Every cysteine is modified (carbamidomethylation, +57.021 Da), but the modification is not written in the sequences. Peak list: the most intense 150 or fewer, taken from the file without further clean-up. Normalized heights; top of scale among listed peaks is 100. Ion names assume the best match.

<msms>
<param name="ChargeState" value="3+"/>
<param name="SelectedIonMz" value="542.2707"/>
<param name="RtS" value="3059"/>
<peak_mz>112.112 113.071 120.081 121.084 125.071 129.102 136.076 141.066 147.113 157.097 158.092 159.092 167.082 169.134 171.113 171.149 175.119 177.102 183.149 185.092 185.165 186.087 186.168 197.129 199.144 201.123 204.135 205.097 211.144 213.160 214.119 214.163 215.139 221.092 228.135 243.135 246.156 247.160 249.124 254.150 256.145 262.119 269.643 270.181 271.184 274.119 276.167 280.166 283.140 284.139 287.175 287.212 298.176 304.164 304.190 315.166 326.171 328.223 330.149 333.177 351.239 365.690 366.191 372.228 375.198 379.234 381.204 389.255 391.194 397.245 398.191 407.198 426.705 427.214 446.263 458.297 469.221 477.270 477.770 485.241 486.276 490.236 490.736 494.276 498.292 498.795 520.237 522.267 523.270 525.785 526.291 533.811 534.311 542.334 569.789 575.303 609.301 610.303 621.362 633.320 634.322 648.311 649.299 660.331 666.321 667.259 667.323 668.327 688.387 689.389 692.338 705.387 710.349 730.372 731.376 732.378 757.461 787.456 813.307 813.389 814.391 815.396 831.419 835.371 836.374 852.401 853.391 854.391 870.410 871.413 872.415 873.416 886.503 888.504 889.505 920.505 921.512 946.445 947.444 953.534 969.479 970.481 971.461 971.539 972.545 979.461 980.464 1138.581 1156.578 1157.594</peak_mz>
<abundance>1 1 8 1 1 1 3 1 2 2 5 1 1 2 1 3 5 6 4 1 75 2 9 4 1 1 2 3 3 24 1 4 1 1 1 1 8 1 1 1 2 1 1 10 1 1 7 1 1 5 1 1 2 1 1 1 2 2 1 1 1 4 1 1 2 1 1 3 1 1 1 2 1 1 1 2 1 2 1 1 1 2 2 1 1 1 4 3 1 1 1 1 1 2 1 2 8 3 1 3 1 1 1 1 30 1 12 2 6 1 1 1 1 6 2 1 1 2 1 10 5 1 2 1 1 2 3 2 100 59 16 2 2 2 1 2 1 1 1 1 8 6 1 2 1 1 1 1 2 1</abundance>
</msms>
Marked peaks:
  175.119 y1
  276.167 y2
  391.194 y3
  520.237 y4
  633.320 y5
  730.372 y6
  365.690 y6(2+)
  831.419 y7
  946.445 y8
  1156.578 y10
  186.087 b2
  283.140 b3
  469.221 b4
  1138.581 y10-18
  569.789 y10-18(2+)
  158.092 a2
  159.092 W immonium
  366.191 y6(2+) 13C
  634.322 y5 13C
  731.376 y6 13C
  732.378 y6 13C2
  947.444 y8 13C
Candidate peptides:
- NAPWPLDTPIEDTR [0.90]
Modified residues: none
Precursor error: +0.6 ppm
Bond coverage: 11 of 13
Protein: Sll1130 protein (sll1130, P73488)
Protein's organism: Synechocystis sp.
Observed mass: 1623.790 Da
Residues the ladder does not order: N1-A2, P5-L6

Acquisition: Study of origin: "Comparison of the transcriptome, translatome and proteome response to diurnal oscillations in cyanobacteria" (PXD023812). The sample material stems from Synechocystis sp. PCC 6803 substr. GT-I. Recorded for this sample: strain: PCC 6803 substrain GT-I; material: cells; medium: BG-11; setting: turbidostat photobioreactor, artificial day-night light regime, 7% CO2. Peptides were generated by digestion with trypsin. The instrument was Q Exactive HF, and the fragmentation method was HCD.